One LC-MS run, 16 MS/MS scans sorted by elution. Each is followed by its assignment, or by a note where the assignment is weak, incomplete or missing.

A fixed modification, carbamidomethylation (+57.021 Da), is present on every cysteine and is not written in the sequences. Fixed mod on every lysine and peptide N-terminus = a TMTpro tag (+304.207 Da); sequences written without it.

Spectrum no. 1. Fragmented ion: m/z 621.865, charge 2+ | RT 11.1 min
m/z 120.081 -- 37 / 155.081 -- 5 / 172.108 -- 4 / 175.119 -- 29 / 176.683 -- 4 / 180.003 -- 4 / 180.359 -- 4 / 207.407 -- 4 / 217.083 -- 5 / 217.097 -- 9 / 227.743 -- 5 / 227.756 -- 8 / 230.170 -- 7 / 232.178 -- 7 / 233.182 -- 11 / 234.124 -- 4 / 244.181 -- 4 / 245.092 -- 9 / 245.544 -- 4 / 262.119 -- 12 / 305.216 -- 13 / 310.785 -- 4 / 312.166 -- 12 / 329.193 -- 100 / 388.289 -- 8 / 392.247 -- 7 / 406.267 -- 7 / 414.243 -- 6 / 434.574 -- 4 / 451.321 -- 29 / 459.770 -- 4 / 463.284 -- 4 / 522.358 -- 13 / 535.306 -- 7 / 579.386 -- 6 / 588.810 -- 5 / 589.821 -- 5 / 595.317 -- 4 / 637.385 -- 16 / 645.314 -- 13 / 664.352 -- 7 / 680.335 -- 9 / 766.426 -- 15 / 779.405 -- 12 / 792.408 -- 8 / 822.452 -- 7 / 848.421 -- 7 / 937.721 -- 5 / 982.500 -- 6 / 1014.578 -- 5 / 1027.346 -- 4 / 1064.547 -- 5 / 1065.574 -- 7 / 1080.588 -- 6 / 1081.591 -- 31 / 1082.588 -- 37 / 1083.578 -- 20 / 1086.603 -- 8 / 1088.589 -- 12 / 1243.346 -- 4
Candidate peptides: no peptide assigned

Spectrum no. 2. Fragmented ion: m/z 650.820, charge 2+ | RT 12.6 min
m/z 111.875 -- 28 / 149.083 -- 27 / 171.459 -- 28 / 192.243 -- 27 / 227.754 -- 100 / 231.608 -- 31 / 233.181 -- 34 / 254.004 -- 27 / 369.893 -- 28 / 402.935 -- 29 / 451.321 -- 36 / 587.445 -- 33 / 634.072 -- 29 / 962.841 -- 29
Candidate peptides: unknown

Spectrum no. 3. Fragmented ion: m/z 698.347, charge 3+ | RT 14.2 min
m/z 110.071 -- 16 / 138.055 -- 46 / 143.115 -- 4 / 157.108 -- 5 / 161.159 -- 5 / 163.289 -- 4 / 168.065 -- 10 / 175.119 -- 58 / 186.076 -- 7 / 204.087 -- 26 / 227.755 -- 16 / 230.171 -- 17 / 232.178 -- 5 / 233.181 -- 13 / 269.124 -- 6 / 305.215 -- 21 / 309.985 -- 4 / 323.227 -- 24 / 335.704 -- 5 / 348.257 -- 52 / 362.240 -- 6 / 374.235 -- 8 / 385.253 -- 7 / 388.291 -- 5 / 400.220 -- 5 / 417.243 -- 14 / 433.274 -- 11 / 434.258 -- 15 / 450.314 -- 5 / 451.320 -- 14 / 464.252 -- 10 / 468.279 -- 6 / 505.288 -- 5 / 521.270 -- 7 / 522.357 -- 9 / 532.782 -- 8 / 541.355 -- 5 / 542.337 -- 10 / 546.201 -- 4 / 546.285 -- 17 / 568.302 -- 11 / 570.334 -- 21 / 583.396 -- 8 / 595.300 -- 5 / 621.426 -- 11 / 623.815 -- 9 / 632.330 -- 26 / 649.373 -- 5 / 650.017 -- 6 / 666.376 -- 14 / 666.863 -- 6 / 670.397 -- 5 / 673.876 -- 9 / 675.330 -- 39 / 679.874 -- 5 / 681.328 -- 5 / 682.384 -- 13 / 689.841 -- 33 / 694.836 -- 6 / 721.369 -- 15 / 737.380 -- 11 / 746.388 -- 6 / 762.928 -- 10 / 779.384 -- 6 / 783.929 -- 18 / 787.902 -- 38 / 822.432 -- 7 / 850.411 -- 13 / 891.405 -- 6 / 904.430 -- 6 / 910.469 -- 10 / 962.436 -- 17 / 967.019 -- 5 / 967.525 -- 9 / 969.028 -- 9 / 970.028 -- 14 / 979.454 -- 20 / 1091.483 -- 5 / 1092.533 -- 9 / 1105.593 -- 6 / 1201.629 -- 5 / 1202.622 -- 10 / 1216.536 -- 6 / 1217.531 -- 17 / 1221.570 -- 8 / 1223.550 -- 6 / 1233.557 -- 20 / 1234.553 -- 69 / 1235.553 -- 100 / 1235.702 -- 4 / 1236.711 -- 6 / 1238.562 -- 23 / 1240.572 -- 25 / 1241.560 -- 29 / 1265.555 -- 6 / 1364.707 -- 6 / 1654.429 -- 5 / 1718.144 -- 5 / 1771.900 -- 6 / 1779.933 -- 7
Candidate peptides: unknown

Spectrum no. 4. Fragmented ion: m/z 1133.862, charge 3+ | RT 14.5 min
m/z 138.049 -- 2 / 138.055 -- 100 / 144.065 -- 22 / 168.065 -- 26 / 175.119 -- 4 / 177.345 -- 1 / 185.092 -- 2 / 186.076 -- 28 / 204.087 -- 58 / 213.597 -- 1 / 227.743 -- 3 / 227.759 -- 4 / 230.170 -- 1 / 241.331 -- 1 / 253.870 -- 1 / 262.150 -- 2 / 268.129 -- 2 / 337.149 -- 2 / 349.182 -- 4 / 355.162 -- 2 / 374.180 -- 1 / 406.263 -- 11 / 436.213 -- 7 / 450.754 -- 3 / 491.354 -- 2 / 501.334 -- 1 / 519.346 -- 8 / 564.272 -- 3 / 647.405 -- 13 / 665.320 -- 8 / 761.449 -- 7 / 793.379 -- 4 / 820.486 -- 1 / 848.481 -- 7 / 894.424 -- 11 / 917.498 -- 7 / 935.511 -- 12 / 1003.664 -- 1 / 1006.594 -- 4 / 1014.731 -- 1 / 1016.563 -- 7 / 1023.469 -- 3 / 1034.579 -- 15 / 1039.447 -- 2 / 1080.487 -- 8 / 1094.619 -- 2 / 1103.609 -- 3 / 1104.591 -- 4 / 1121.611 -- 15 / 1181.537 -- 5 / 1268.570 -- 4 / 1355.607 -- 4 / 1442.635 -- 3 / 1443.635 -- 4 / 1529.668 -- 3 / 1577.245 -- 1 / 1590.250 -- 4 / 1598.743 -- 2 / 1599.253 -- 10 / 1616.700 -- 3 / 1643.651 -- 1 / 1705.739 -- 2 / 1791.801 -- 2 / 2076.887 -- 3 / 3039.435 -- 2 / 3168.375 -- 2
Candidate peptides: not identified

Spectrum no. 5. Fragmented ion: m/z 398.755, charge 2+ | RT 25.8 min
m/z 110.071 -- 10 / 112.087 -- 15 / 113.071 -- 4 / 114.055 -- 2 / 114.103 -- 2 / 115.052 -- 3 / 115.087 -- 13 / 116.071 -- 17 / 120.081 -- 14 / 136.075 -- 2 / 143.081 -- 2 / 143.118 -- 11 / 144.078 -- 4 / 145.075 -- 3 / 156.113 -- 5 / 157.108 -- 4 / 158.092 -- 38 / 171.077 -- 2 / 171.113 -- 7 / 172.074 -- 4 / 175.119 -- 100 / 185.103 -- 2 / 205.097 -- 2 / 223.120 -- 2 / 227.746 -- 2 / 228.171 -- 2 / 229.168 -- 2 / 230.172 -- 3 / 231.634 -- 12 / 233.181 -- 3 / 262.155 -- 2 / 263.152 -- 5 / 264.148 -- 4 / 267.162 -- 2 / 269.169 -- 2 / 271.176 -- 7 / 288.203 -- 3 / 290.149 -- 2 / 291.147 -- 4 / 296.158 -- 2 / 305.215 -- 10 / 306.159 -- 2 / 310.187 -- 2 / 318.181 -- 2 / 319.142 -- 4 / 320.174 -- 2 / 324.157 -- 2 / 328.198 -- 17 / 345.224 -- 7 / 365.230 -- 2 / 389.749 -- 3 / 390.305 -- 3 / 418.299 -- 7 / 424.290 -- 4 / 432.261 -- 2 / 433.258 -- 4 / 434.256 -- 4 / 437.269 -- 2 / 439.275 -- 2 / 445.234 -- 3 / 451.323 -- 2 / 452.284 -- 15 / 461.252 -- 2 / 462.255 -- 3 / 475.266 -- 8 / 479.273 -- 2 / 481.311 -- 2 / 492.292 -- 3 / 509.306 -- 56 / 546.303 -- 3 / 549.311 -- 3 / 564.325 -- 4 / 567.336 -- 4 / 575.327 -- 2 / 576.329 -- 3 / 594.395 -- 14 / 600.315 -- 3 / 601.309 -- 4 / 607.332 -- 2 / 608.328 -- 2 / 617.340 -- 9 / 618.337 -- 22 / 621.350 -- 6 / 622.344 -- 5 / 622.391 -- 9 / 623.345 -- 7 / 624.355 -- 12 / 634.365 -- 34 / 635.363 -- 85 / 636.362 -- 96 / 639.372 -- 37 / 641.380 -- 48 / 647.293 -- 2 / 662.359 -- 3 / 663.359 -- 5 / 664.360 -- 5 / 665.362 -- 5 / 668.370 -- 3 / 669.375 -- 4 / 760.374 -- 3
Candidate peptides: not identified

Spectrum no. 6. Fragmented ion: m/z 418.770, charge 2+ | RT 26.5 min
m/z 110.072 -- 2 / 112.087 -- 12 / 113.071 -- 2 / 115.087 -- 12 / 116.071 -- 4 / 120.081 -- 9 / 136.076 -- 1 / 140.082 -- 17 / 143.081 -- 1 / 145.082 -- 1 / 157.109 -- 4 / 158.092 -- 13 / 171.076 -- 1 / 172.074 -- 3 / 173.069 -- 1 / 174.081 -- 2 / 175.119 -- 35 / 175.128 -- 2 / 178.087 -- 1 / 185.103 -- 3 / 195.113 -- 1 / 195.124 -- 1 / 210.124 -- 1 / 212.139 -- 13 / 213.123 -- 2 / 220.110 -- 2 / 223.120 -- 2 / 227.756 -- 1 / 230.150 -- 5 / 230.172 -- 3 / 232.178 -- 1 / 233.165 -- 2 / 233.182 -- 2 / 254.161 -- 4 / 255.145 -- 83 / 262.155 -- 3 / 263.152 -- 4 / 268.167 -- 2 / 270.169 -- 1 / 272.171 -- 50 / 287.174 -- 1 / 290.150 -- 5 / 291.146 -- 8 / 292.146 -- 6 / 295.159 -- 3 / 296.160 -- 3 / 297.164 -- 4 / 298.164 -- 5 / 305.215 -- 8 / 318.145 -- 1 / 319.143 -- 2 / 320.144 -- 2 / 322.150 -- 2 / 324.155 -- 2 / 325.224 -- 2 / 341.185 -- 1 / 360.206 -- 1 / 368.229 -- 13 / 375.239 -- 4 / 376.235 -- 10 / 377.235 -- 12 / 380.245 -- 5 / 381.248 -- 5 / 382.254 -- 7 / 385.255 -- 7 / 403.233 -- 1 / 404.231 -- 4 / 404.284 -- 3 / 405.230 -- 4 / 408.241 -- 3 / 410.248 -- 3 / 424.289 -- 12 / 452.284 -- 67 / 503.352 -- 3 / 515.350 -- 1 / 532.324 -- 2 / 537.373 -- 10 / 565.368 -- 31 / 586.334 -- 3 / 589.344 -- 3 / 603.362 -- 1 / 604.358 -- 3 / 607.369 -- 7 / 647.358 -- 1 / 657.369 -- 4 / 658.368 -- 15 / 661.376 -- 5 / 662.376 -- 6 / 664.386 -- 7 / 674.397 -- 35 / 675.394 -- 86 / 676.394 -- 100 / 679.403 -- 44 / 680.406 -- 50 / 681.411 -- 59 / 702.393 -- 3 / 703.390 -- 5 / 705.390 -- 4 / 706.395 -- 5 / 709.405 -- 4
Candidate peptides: not identified

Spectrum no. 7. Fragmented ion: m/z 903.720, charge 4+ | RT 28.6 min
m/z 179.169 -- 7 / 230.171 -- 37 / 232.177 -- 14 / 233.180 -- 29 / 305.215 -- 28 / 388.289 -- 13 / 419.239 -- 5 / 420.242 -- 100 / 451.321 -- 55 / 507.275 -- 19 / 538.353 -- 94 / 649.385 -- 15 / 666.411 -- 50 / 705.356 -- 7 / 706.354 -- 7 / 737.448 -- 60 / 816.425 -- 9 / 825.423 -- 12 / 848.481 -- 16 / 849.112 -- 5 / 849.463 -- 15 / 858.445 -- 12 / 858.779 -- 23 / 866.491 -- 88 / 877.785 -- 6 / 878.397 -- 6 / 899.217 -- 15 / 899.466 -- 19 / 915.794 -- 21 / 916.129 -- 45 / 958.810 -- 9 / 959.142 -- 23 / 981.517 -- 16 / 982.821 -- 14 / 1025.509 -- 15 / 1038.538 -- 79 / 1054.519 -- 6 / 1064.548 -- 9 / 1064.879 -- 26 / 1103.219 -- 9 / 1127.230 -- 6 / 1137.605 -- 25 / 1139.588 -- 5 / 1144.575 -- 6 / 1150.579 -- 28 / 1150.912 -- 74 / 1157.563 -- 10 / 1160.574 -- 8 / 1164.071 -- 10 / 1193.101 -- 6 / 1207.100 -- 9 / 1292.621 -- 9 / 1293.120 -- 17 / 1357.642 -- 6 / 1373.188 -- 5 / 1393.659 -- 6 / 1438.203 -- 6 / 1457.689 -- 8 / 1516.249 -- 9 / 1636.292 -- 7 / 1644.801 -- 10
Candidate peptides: unknown

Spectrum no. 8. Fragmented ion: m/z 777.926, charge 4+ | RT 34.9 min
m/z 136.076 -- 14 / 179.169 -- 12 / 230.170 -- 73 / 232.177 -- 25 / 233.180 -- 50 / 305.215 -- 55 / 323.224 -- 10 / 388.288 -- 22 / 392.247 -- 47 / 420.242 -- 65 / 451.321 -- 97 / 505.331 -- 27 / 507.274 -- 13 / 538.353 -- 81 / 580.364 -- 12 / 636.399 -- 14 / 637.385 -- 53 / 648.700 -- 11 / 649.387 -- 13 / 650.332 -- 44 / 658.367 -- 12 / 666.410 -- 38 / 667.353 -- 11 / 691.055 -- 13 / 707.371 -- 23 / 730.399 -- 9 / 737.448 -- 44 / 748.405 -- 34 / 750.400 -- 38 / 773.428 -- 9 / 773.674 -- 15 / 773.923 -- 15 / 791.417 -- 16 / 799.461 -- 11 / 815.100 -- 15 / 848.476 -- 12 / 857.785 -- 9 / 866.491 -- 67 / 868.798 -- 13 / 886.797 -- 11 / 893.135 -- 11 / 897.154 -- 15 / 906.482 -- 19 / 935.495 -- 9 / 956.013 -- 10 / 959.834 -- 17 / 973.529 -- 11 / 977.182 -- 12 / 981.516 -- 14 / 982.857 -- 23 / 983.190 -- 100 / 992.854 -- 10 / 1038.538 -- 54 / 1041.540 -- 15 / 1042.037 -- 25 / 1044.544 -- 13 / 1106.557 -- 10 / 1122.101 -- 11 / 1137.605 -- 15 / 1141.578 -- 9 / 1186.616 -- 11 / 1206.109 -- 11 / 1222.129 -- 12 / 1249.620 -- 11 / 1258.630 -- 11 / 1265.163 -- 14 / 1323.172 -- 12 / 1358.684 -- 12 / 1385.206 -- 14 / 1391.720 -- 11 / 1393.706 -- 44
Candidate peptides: unknown

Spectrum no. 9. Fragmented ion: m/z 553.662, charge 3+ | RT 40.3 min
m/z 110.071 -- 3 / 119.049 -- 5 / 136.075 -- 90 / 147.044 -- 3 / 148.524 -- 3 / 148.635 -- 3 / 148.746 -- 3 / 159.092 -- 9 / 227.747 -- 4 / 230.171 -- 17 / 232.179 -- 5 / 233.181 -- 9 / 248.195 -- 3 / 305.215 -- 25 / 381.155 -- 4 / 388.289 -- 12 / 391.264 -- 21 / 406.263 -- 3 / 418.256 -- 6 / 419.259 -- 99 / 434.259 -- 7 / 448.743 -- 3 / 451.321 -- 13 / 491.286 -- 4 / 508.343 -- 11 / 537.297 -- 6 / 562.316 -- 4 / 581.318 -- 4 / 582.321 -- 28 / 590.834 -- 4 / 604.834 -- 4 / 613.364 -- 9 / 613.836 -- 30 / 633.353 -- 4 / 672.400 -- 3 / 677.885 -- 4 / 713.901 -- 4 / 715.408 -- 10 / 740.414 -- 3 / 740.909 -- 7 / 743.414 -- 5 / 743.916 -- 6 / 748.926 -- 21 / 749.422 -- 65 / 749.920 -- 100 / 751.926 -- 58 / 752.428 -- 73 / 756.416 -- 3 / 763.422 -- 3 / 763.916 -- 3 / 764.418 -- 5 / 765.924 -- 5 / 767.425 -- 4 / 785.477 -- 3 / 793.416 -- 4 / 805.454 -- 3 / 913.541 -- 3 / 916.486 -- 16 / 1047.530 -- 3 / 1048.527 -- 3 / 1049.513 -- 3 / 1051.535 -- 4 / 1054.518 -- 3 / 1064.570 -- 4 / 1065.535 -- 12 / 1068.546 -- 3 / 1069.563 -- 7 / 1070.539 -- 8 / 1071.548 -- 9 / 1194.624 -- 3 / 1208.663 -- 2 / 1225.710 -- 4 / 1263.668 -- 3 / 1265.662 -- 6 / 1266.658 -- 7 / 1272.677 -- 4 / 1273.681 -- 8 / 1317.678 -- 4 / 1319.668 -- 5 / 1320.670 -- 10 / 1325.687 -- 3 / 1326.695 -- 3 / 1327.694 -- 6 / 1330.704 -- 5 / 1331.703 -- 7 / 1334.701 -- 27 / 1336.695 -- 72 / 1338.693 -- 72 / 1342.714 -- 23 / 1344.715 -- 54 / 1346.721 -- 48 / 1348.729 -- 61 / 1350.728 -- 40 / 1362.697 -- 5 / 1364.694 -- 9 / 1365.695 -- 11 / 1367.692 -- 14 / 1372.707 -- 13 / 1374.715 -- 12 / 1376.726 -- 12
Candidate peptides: unassigned

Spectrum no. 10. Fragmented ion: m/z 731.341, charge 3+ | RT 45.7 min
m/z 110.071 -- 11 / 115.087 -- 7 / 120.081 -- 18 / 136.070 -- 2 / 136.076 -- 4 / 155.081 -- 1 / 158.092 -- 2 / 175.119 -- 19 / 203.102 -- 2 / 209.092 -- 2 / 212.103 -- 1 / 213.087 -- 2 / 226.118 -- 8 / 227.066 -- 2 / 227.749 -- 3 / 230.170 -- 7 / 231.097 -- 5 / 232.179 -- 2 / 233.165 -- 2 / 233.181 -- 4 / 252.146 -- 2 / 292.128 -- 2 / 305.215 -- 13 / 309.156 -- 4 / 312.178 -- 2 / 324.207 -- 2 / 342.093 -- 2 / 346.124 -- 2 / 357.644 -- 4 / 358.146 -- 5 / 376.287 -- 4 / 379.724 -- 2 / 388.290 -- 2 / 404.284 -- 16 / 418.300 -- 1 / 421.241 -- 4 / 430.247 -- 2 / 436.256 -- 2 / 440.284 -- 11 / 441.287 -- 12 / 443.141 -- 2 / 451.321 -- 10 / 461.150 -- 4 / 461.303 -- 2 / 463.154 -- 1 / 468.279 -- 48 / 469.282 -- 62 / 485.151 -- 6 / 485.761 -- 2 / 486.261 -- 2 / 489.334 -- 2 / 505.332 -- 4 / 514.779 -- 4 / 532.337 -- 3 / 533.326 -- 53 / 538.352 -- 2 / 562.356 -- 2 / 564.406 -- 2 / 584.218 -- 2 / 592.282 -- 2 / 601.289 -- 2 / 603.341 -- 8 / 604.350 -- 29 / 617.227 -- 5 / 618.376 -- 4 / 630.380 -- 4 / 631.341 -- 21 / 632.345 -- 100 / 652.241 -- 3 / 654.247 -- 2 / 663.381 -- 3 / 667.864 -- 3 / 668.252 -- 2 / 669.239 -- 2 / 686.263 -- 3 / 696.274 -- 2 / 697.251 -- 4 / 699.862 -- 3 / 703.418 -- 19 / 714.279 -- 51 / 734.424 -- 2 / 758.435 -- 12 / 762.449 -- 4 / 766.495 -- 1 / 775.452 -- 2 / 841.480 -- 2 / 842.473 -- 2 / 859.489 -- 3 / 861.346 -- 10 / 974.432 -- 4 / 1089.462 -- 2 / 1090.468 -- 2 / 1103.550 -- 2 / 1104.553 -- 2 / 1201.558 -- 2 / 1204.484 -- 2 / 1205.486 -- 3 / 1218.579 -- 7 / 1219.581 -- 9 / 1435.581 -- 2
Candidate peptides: none found

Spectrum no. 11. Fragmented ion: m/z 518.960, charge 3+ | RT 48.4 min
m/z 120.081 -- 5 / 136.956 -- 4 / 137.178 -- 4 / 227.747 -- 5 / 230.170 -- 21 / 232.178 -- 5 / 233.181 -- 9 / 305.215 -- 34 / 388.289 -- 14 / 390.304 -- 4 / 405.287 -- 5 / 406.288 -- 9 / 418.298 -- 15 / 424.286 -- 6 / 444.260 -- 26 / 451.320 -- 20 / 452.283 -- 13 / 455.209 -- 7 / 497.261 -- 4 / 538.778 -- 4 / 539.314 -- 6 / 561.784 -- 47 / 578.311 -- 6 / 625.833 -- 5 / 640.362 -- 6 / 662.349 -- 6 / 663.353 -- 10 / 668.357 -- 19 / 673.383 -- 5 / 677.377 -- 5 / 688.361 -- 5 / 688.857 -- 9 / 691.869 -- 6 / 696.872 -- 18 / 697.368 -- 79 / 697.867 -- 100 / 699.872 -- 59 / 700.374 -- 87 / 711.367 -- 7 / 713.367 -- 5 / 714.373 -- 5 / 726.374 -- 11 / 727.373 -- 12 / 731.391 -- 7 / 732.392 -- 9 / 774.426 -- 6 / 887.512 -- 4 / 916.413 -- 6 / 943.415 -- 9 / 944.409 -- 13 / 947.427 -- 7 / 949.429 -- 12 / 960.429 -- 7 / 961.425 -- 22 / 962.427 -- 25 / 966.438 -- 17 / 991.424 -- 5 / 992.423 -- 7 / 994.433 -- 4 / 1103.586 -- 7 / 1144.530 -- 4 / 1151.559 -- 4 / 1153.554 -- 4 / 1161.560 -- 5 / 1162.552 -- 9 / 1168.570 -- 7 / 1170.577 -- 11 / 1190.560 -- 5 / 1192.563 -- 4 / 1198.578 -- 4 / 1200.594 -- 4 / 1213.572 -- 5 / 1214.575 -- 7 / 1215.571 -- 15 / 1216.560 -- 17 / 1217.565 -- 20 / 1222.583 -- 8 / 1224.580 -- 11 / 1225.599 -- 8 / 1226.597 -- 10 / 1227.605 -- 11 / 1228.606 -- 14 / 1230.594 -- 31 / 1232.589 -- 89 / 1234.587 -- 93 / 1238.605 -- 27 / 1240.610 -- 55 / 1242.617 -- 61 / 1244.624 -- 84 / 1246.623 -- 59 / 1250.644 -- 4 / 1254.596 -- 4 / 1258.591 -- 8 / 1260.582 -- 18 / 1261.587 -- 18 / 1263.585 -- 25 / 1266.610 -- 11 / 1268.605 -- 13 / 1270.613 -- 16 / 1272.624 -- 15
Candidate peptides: unidentified

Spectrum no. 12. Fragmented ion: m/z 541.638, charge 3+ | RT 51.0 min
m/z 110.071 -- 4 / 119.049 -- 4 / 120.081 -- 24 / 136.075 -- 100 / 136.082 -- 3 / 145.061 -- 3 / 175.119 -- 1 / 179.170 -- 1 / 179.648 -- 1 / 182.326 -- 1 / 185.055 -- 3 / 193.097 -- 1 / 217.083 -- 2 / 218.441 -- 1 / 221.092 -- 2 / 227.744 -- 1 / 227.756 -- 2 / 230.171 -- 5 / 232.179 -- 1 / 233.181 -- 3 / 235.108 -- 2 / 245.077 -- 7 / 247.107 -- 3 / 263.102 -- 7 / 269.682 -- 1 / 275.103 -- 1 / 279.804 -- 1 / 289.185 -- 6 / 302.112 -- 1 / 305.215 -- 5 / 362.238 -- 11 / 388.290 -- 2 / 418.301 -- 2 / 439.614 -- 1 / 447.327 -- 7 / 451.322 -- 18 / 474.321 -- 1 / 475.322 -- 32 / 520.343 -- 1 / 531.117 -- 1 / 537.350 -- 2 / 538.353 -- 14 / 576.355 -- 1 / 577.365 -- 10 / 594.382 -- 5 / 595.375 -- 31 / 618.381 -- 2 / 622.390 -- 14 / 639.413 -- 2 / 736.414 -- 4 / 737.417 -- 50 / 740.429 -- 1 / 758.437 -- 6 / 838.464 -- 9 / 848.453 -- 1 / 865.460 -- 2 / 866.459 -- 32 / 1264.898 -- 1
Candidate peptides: unassigned
A peptide near this m/z would explain some peaks: GLFDEYGSK/3 at m/z 541.97, with 451.322: y1+, 475.322: b2+, 538.353: y2+, 595.375: y3+, 622.390: b3+, 737.417: b4+, 758.437: y4+, 866.459: b5+

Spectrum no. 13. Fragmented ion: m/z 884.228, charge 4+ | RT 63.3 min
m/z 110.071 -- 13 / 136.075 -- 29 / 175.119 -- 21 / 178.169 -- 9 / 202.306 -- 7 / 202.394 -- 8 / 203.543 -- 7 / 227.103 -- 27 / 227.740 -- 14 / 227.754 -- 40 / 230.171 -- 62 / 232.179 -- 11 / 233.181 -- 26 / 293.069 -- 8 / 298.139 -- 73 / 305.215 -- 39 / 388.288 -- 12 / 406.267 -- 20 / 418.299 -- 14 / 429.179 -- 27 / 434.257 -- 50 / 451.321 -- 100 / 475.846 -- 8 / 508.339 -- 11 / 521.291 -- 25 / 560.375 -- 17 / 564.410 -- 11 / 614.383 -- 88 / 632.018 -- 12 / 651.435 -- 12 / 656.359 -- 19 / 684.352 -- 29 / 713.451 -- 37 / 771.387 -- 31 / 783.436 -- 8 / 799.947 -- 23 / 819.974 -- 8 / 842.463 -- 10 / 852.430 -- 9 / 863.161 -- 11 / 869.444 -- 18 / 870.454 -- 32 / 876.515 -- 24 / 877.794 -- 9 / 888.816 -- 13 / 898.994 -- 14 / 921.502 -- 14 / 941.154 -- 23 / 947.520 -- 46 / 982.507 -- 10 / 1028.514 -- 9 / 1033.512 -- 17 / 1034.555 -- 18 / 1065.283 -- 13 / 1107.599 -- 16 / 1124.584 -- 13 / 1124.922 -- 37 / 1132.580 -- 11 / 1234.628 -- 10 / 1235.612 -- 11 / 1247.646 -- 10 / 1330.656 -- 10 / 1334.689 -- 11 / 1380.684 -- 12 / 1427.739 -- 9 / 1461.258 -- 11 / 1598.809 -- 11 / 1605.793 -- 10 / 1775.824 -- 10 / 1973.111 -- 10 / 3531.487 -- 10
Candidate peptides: not identified

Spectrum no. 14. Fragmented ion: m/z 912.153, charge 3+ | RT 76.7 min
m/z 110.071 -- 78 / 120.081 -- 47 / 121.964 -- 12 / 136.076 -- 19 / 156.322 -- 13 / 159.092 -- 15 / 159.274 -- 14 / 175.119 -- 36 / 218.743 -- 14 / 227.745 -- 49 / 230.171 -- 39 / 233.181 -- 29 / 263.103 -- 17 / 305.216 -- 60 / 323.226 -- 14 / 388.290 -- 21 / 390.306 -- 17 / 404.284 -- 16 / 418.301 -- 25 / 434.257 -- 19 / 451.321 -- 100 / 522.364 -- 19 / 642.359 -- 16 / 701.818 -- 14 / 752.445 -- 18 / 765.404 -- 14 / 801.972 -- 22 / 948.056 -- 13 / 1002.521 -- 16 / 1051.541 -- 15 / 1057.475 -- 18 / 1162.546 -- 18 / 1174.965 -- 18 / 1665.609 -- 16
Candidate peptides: unassigned

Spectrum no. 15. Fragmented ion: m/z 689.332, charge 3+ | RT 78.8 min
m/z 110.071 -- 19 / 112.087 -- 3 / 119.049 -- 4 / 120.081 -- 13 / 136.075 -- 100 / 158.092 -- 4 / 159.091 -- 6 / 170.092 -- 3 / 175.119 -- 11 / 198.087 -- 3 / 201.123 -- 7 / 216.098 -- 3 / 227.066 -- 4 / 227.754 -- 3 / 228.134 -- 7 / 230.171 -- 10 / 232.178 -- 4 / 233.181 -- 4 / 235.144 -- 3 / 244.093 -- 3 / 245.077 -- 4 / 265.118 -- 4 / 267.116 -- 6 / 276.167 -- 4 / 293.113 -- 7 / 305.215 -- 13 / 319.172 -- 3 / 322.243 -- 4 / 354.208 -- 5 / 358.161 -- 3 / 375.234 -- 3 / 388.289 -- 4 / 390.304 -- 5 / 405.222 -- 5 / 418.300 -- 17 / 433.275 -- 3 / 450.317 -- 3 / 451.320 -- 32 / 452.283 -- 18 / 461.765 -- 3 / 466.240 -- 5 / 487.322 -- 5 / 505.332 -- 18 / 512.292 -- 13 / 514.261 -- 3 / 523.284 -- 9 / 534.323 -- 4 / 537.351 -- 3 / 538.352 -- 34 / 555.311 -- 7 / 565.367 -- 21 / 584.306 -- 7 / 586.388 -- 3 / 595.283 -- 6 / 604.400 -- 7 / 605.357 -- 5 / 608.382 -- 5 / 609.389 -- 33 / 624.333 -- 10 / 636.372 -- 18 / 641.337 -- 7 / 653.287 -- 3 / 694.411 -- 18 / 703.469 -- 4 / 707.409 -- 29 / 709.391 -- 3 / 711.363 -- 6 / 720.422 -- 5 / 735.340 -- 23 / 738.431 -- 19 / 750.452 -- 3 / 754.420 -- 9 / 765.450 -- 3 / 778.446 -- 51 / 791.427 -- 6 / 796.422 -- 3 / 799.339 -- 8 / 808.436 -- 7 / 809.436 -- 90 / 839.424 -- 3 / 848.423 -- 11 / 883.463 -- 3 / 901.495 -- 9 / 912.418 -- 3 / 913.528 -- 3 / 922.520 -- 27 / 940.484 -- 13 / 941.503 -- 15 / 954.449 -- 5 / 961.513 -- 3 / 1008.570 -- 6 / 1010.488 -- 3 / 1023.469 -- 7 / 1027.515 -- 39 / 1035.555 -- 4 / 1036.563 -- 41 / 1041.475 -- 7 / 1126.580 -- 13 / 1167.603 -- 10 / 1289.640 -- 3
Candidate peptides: no peptide assigned
A peptide near this m/z would explain some peaks: ISMAAYVSGELEHVTR/3 at m/z 689.70, with 175.119: y1+, 276.167: y2+, 375.234: y3+, 505.332: b2+, 512.292: y4+, 636.372: b3+, 641.337: y5+, 707.409: b4+, 754.420: y6+, 778.446: b5+, 883.463: y7+, 940.484: y8+, 941.503: b6+, 1027.515: y9+, 1126.580: y10+, 1289.640: y11+

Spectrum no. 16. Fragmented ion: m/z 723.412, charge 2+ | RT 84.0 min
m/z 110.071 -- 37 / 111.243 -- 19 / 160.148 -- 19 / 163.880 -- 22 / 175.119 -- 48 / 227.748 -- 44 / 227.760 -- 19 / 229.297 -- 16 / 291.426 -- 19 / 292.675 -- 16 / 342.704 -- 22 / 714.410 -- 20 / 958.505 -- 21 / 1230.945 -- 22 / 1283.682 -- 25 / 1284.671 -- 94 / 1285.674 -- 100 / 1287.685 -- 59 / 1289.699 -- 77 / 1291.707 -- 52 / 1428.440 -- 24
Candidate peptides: no peptide assigned

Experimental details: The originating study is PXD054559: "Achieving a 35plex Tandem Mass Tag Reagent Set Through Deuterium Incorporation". The biological material was derived from Homo sapiens. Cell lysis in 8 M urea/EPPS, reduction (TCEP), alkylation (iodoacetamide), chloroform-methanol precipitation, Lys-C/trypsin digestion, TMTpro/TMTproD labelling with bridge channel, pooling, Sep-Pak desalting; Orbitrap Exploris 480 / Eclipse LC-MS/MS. The sample was digested using trypsin. Fragmented using HCD.